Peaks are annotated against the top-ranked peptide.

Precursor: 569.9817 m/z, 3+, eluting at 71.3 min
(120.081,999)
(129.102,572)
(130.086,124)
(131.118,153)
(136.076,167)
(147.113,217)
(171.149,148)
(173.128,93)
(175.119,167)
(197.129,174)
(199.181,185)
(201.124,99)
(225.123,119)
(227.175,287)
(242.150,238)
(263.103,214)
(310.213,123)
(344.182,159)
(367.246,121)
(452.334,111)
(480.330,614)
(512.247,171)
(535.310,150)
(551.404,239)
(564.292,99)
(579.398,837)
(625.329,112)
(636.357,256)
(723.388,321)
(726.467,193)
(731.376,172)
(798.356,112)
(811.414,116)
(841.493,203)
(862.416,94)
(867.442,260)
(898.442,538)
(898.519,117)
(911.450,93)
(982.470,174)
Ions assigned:
| m/z | ion |
|---|---|
| 120.081 | imm F |
| 129.102 | y1-H2O+ |
| 130.086 | y1-NH3+ |
| 147.113 | y1+ |
| 173.128 | internal SI-CO |
| 175.119 | b3-H2O++ |
| 199.181 | internal LI-CO |
| 201.124 | internal SI |
| 227.175 | internal LI |
| 263.103 | internal FD |
| 367.246 | b3+ |
| 452.334 | a4+ |
| 480.330 | b4+ |
| 535.310 | y5+ |
| 551.404 | a5+ |
| 579.398 | b5+ |
| 636.357 | y6+ |
| 723.388 | y7+ |
| 726.467 | b6+ |
| 841.493 | b7+ |
| 867.442 | y9+ |
| 898.519 | b8+ |
| 982.470 | y10+ |
Leading candidate: RPLIVFDGSSTSTSIK
Chance of being right: 99%
Molecular formula: C75H126N20O25; Precursor mass error: +1.7 ppm; Share of listed intensity explained: 70%; Stretches of unproven order: R1-L3, S12-I15

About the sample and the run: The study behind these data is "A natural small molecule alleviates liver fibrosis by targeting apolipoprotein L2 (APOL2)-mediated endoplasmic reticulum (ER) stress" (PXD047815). The material is from Homo sapiens. Sample conditions: strain: LX-2; material: cell lysate; treatment: TGF-β1. Digested with trypsin. Fragmentation by HCD; spectra measured on Q Exactive.